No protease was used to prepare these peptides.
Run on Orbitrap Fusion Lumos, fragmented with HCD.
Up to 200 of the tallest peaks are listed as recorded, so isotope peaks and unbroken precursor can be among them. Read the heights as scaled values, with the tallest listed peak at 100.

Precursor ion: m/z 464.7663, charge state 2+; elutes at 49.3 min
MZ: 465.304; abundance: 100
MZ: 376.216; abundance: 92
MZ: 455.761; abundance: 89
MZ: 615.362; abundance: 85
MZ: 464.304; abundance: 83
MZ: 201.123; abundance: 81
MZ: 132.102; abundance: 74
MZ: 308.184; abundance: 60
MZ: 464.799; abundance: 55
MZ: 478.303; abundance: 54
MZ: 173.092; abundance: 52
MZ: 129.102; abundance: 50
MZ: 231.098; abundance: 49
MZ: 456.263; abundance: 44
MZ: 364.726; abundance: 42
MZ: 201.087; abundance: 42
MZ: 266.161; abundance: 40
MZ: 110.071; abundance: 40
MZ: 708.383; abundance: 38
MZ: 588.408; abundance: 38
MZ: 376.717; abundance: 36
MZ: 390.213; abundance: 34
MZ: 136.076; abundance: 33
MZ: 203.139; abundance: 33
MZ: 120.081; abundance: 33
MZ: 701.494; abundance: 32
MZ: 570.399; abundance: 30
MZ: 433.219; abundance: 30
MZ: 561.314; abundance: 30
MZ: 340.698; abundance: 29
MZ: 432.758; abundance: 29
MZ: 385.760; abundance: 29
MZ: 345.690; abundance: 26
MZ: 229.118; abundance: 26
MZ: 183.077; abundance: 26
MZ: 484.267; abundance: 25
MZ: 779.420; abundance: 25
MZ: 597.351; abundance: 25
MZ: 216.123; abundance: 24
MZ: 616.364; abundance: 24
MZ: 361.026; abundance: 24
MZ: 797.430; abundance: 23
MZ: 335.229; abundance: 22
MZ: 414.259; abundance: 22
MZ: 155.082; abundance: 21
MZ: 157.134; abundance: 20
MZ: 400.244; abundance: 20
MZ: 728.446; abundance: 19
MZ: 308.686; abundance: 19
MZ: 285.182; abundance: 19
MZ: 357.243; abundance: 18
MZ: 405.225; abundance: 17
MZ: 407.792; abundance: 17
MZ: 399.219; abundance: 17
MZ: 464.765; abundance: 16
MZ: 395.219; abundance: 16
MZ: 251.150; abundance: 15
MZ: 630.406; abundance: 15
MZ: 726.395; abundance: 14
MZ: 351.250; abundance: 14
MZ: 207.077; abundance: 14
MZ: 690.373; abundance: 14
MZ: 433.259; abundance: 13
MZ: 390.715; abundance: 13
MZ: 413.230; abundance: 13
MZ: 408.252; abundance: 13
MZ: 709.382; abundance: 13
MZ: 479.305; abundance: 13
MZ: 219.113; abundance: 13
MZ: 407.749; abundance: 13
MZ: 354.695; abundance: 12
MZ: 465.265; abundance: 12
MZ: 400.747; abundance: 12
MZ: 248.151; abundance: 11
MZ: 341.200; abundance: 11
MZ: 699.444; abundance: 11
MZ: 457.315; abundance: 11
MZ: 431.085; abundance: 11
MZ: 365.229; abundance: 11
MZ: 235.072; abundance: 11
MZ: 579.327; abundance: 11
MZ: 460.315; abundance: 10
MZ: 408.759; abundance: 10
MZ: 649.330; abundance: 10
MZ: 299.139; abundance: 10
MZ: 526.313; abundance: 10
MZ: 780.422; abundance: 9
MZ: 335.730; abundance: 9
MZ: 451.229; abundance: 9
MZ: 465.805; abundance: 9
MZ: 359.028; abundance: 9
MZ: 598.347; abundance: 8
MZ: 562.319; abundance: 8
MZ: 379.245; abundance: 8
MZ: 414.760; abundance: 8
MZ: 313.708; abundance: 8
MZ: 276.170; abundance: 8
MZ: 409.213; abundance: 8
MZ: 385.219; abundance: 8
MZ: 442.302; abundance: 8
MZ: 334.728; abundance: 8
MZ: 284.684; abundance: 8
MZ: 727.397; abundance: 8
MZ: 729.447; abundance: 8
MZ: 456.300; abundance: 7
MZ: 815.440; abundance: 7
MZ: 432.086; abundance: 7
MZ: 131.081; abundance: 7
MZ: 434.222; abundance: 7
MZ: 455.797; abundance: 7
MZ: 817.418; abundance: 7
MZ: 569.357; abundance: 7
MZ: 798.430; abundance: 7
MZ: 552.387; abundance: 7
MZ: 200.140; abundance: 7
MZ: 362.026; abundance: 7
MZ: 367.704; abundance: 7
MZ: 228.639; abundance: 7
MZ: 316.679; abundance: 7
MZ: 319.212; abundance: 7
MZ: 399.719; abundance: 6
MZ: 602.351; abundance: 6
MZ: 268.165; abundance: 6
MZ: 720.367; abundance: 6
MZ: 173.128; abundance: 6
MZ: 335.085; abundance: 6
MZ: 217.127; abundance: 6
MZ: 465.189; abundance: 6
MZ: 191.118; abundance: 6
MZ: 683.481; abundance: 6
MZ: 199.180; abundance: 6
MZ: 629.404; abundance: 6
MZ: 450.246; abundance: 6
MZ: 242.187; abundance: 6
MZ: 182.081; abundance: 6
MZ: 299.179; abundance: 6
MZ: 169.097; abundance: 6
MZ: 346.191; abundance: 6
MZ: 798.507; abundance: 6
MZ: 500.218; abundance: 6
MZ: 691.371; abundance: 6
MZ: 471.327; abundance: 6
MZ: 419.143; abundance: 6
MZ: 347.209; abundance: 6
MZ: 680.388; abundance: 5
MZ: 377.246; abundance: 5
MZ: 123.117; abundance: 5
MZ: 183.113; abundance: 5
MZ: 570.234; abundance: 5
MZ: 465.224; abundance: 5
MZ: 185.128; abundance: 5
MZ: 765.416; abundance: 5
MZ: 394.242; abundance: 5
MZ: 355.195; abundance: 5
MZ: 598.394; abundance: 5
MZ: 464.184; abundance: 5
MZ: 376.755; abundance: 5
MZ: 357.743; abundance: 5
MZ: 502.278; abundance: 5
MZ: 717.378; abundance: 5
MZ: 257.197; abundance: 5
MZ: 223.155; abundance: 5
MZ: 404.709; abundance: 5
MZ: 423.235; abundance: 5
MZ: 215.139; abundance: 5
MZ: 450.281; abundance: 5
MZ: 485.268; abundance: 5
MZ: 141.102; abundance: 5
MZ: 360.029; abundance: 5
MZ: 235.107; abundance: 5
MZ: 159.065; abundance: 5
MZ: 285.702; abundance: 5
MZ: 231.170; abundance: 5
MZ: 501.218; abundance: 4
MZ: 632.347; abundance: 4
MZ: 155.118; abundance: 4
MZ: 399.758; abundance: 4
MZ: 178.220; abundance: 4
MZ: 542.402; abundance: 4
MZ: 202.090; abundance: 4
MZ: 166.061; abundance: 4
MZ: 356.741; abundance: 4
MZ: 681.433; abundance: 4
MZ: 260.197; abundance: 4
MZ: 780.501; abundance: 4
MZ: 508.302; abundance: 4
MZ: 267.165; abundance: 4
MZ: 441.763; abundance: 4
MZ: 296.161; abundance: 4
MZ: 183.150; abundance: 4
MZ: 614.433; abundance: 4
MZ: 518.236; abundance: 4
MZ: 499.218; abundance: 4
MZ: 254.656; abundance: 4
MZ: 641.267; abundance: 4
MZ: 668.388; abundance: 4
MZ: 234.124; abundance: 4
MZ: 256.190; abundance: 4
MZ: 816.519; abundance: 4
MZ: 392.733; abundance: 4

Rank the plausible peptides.
EAIHKFAL
Probability: 99%

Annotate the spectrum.
110.071,H immonium
120.081,F immonium
132.102,y1+
173.092,a2+
183.077,b2-H2O+
185.128,y2-H2O+
191.118,int. FA-CO
201.087,b2+
202.090,b2+ M+1
203.139,y2+
219.113,int. FA
223.155,int. IH-CO
251.150,int. IH
266.161,int. HK
267.165,int. HK M+1
276.170,int. KF
296.161,b3-H2O+
308.184,y5++
308.686,y5++ M+1
347.209,int. KFA
354.695,b6-H2O++
355.195,b6-H2O++ M+1
364.726,y6++
365.229,y6++ M+1
379.245,int. IHK
390.213,b7-H2O++
390.715,b7-H2O++ M+1
399.219,b7++
399.719,b7++ M+1
400.244,y7++
400.747,y7++ M+1
413.230,int. HKF
423.235,a4+
433.219,b4-H2O+
434.222,b4-H2O+ M+1
450.281,int. AIHK
451.229,b4+
455.761,p-H2O++
456.263,p-H2O++ M+1
464.765,p++
478.303,y4+
479.305,y4+ M+1
484.267,int. HKFA
485.268,int. HKFA M+1
526.313,int. IHKF
561.314,b5-H2O+
562.319,b5-H2O+ M+1
579.327,b5+
615.362,y5+
616.364,y5+ M+1
708.383,b6-H2O+
709.382,b6-H2O+ M+1
726.395,b6+
727.397,b6+ M+1
728.446,y6+
729.447,y6+ M+1
779.420,b7-H2O+
780.422,b7-H2O+ M+1
797.430,b7+
798.430,b7+ M+1

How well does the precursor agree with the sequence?
The calculated m/z is 464.7662, so the error is +0.3 ppm.

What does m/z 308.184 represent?
The peak at m/z 308.184 comes from y5++, that is, the last 5 residues (HKFAL), charge 2+.

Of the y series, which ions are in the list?
y1, y2, y4, y5, y6 and y7.